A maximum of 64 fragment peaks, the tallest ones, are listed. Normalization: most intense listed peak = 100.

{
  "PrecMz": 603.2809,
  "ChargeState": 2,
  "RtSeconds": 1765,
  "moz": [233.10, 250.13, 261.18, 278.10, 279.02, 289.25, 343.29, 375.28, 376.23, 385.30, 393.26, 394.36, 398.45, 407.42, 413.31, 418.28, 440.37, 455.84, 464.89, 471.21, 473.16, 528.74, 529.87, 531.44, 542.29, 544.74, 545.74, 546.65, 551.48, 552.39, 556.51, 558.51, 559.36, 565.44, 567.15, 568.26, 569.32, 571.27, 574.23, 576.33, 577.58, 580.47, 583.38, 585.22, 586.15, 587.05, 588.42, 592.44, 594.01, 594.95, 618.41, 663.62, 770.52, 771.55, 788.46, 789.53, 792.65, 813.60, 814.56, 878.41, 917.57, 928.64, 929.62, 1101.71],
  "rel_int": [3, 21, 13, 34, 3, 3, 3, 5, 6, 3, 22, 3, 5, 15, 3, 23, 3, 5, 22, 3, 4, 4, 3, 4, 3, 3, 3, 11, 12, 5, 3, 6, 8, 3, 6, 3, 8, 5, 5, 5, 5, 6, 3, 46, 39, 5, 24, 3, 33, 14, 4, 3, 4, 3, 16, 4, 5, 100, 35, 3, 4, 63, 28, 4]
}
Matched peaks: y2+ +NR = 289.25; y3+ +E = 418.28; y4+ +I = 531.44; y5+ +G = 588.42; y7+ +PQ = 813.60; y7++ = 407.42; y8+ +D = 928.64; y8++ = 464.89; y9++ +Y = 546.65; b2+ +NY = 278.10; b3+ +D = 393.26; b5+ +PQ = 618.41; b7+ +GI = 788.46; b8+ +E = 917.57; b2-NH3+ = 261.18; b3-H2O+ = 375.28; b3-NH3+ = 376.23; b7-H2O+ = 770.52; a2+ = 250.13; precursor-H2O++ = 594.01; b3+ isotope = 394.36; b7+ isotope = 789.53; y7+ isotope = 814.56; y8+ isotope = 929.62
Peptide call: NYDPQGIENR
Reliability: secure
Formula: C50H76N16O19
Theoretical neutral mass: 1204.5473 Da
Mass error: -0.0 ppm
Explained intensity: 66%
Cleavages seen: 7 of 9
Source protein: Valine--tRNA ligase (valS, A0A1M5ZU27)
Residues: 8-17
Species: Butyrivibrio fibrisolvens
Measured neutral mass: 1204.547 Da

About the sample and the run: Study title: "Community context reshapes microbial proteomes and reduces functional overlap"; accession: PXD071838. Protein cleavage by trypsin. Which fragmentation method? CID. Fragment masses are of low resolution, good to about 0.5 m/z.